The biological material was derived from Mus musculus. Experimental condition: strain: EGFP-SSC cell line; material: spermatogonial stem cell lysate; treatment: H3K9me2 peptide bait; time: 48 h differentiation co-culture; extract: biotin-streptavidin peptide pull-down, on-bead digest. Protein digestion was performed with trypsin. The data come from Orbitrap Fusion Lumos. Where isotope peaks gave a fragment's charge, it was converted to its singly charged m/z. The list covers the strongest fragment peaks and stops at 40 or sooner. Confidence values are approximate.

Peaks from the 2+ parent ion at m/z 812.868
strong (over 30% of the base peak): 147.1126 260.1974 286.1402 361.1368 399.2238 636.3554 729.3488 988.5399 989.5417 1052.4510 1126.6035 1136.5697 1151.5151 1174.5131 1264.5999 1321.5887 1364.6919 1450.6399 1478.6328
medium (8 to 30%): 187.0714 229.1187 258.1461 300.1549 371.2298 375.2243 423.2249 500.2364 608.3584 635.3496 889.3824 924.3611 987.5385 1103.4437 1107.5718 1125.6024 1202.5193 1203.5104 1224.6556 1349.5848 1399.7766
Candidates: no peptide assigned
Precursor neutral mass: 1623.721 Da